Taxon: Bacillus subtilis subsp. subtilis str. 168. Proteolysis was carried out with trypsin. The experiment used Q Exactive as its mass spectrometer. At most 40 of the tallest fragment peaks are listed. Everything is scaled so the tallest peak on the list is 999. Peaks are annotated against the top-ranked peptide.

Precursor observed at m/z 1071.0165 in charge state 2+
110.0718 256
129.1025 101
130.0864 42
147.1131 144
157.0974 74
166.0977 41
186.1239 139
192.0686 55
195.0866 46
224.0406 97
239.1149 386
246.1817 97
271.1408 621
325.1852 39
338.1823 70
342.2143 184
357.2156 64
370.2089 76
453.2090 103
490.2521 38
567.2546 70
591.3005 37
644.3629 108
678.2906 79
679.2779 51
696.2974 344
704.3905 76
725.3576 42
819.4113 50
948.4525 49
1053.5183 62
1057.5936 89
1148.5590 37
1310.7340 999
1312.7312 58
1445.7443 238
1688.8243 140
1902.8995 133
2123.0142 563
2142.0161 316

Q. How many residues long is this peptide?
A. It contains 19 residues.

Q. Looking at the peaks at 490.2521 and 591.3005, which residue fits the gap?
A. Observed difference: 101.0484. Matching residue: threonine (T). Residue mass: 101.0477.

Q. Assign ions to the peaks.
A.
- y1, 147.1131
- y2, 246.1817
- y4, 490.2521
- y5, 591.3005
- y6, 704.3905
- y7, 819.4113
- y8, 948.4525
- y10, 1148.5590
- y13, 1445.7443
- y15, 1688.8243
- b2, 239.1149
- b3, 338.1823
- b4, 453.2090
- b5, 567.2546
- b6, 696.2974
- y1-H2O, 129.1025
- y1-NH3, 130.0864
- y3-H2O, 357.2156
- b6-H2O, 678.2906
- b6-NH3, 679.2779
- Imm-H, 110.0718

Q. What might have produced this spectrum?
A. HTVDNEPLSSLEDLTDEVK
ID confidence: 99%